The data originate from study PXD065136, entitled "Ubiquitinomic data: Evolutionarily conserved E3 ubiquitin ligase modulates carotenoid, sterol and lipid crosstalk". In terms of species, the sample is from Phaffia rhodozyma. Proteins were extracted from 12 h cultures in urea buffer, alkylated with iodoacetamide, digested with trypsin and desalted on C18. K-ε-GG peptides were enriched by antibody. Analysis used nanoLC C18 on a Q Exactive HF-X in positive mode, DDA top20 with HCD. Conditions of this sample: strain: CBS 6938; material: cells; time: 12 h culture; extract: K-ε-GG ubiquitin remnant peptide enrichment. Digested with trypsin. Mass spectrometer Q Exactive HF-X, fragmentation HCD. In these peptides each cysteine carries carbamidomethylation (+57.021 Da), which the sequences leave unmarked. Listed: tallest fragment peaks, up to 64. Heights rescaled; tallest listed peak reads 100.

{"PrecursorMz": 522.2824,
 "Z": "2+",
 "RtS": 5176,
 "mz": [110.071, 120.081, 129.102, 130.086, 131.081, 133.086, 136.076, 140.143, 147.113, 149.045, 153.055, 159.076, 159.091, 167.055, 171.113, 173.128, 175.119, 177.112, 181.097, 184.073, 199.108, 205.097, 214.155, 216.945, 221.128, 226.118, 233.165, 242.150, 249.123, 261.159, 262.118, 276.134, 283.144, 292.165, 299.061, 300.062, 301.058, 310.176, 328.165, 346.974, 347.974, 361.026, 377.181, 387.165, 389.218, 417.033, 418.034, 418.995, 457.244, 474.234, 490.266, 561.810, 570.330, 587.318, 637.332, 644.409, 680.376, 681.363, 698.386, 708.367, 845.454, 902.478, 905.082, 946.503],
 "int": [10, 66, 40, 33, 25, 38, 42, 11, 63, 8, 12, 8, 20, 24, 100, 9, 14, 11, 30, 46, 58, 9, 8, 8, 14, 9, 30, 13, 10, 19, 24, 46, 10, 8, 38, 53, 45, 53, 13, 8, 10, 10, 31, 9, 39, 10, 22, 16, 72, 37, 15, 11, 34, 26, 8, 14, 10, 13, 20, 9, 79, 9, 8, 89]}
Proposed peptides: {"PTFQIFYK": "99%"}
Molecular formula: C53H74N10O12 | Monoisotopic mass: 1042.5488 Da | Precursor mass error: +1.4 ppm | Protein: Thioredoxin (A0A0F7SV42) | Position in protein: 73-80 | Organism: Phaffia rhodozyma | Specificity: one end was not made by the enzyme
Interpreted peaks:
171.113  a2
946.503  y7
845.454  y6
457.244  y3
120.081  Imm-F
147.113  y1
199.108  b2
310.176  y2
276.134  int FQ
136.076  Imm-Y
129.102  y1-H2O
389.218  int FQI
474.234  b4
570.330  y4
130.086  y1-NH3
377.181  int TFQ
233.165  int IF-CO
181.097  b2-H2O
587.318  b5
698.386  y5
261.159  int IF
490.266  int TFQI
221.128  int TF-CO
242.150  int QI
681.363  y5-NH3
328.165  b3-H2O
249.123  int TF
214.155  int QI-CO
292.165  y2-H2O